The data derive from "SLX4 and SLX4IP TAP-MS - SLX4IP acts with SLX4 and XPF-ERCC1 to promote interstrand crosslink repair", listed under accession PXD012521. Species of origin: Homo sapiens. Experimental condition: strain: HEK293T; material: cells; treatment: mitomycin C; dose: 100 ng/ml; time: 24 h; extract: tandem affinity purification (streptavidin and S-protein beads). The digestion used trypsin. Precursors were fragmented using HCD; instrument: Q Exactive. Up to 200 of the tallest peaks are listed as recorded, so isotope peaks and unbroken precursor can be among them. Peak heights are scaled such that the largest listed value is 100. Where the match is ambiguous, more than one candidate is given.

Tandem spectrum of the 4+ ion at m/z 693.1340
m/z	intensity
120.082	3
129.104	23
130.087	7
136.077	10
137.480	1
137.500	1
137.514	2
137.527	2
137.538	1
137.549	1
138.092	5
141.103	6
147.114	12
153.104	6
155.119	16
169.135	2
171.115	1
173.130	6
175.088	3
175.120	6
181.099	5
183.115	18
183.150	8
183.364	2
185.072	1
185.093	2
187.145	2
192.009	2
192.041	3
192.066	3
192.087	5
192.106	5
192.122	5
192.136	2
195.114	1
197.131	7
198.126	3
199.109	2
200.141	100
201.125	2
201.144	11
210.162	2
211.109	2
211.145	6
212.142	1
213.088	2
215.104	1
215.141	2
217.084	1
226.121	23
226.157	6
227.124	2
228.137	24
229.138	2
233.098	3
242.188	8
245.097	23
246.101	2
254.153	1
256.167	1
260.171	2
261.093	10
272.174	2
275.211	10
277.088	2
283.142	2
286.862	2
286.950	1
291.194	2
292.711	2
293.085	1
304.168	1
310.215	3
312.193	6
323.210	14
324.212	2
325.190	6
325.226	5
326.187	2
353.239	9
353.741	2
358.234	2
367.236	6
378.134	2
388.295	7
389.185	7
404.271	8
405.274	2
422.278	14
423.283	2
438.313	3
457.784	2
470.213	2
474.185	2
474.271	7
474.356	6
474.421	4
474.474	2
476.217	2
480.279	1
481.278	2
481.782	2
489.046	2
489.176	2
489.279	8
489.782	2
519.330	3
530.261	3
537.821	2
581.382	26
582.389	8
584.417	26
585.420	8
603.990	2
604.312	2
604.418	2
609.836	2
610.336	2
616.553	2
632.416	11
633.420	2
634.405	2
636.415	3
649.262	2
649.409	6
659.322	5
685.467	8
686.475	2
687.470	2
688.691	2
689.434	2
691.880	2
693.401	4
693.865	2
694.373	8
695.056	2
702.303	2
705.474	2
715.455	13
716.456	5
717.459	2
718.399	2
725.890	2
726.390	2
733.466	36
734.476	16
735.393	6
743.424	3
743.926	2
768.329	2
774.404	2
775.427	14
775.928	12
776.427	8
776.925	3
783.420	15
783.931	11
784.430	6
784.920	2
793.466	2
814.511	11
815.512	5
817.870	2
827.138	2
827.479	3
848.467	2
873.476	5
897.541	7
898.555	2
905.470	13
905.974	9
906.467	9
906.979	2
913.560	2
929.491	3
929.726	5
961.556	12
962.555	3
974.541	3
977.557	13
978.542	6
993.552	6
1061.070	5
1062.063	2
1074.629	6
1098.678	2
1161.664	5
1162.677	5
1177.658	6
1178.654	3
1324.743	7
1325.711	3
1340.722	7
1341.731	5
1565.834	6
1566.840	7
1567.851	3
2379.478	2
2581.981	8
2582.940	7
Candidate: NLPPKVPITPM(diox)PQYSIM(ox)ETPVLKK (confidence 90%)
Elemental formula: C126H209N29O36S2
Intensity explained: 41%
Cleavages seen: 14 of 23
Protein's organism: Homo sapiens
Measured neutral mass: 2768.507 Da
Peak labels:
| m/z | ion |
|---|---|
| 129.104 | y1-H2O |
| 130.087 | y1-NH3 |
| 136.077 | imm Y |
| 147.114 | y1 |
| 200.141 | a2 |
| 201.144 | a2 isotope |
| 211.109 | b2-NH3 |
| 228.137 | b2 |
| 229.138 | b2 isotope |
| 272.174 | y7+++ |
| 275.211 | y2 |
| 292.711 | y5++ |
| 310.215 | internal VPI |
| 312.193 | internal PIT |
| 323.210 | internal PPK |
| 324.212 | internal PPK isotope |
| 325.190 | b3 |
| 325.226 | internal PKV |
| 378.134 | internal M(ox)ET |
| 388.295 | y3 |
| 389.185 | internal PQY |
| 422.278 | internal PPKV |
| 423.283 | internal PPKV isotope |
| 438.313 | internal KVPI |
| 476.217 | internal PQYS |
| 481.278 | y8++ |
| 481.782 | y8++ isotope |
| 519.330 | internal PPKVP |
| 537.821 | y9++ |
| 584.417 | y5 |
| 585.420 | y5 isotope |
| 632.416 | internal PPKVPI |
| 633.420 | internal PPKVPI isotope |
| 636.415 | internal PKVPIT |
| 649.409 | b6 |
| 685.467 | y6 |
| 686.475 | y6 isotope |
| 743.424 | y13-CH4SO++ |
| 743.926 | y13-CH4SO++ isotope |
| 775.427 | y13++ |
| 775.928 | y13++ isotope |
| 776.427 | y13++ 2nd isotope |
| 776.925 | y13++ 3rd isotope |
| 814.511 | y7 |
| 815.512 | y7 isotope |
| 905.470 | y15++ |
| 905.974 | y15++ isotope |
| 961.556 | y8 |
| 962.555 | y8 isotope |
| 1061.070 | y18++ |
| 1074.629 | y9 |
| 1161.664 | y10 |
| 1162.677 | y10 isotope |